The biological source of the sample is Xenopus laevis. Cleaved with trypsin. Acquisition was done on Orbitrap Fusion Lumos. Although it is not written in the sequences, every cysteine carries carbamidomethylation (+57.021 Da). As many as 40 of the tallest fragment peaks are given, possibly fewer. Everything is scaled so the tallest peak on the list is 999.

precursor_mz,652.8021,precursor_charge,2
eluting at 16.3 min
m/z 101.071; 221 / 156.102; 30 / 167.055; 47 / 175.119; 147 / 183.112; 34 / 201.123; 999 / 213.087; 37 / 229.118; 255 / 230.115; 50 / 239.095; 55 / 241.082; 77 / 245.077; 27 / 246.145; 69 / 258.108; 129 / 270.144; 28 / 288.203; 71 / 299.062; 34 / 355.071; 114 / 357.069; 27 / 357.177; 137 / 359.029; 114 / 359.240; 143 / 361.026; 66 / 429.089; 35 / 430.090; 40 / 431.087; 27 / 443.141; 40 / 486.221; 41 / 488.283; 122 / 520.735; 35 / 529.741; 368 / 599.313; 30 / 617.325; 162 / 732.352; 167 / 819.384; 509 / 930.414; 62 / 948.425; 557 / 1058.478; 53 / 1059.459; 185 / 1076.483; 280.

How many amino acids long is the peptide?
Number of residues: 11.

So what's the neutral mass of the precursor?
Multiplying (m/z − 1.00728) by 2 gives a neutral mass of 1303.590 Da.

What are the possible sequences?
DIQESDEEALR 99%

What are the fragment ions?
101.071,imm Q
175.119,y1
201.123,a2
229.118,b2
230.115,internal-QE-CO
245.077,internal-DE
258.108,internal-QE
288.203,y2
357.177,b3
359.240,y3
486.221,b4
488.283,y4
529.741,y9-H2O++
599.313,y5-H2O
617.325,y5
732.352,y6
819.384,y7
930.414,y8-H2O
948.425,y8
1058.478,y9-H2O
1059.459,y9-NH3
1076.483,y9

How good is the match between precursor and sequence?
Against the calculated m/z of 652.8019, the error is +0.4 ppm.

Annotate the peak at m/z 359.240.
m/z 359.240: y3, the last 3 residues (ALR), charge 1+.